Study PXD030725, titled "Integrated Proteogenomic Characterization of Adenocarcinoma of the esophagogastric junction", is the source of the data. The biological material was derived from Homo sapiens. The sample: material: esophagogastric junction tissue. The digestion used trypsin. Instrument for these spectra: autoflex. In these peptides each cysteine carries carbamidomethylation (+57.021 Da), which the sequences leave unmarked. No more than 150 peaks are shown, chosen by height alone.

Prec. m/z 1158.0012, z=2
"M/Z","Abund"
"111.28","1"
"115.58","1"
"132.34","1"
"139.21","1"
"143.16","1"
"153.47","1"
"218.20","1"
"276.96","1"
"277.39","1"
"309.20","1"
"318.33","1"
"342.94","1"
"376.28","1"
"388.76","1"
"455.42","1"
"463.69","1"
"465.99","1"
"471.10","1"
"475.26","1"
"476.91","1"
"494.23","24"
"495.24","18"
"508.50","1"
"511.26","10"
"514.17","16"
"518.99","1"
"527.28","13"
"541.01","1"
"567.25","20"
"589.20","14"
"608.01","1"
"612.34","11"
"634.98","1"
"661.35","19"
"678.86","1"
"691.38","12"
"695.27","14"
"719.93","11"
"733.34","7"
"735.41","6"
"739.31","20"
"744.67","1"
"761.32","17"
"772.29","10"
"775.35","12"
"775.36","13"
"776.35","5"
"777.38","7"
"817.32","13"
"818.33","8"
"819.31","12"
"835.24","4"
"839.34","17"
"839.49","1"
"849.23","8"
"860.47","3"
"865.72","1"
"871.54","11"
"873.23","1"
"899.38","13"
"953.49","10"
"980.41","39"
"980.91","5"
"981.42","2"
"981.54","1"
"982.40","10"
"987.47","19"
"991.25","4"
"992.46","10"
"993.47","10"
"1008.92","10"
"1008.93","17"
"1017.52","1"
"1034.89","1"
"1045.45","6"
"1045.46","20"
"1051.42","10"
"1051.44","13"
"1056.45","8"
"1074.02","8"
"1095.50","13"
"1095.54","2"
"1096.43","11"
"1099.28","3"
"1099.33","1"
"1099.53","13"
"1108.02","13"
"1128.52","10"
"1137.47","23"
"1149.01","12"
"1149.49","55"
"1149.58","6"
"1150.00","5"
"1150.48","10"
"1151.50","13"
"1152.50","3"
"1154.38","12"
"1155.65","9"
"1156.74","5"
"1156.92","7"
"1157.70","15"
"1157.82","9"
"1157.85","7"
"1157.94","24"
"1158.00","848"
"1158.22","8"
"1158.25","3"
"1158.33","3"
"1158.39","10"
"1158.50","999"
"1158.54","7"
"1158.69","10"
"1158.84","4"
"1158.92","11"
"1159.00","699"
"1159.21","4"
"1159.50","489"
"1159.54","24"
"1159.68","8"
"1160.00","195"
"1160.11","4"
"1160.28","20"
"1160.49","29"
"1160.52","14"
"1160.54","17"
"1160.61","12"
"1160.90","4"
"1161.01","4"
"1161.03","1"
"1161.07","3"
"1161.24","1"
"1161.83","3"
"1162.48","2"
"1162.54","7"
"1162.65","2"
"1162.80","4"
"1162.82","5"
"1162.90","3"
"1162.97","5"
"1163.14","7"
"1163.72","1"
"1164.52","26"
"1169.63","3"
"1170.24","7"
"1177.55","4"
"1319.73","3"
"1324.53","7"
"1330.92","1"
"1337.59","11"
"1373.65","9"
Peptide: DLAGHCYYALCSQDCQVVR
Chance of being right: 0.90
Monoisotopic mass: 2313.9929 Da | Mass error: -2.2 ppm | Bonds covered: 7 of 18 | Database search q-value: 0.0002 | Protein's organism: Homo sapiens | Neutral mass: 2313.988 Da | Stretches of unproven order: D1-H5, C6-Y7, S12-D14, C15-R19
Explained peaks: 494.23 (b_5); 567.25 (y_9-18^2); 661.35 (y_5); 761.32 (b_13-18^2); 817.32 (b_7); 818.33 (b_7 iso1); 819.31 (b_14-17^2); 980.41 (b_8); 981.42 (b_8 iso1); 1051.42 (b_9); 1149.01 (p-18^2); 1149.49 (p-17^2); 1150.00 (p-17^2 iso1); 1151.50 (y_9); 1152.50 (y_9 iso1); 1158.00 (p^2); 1164.52 (b_10); 1324.53 (b_11)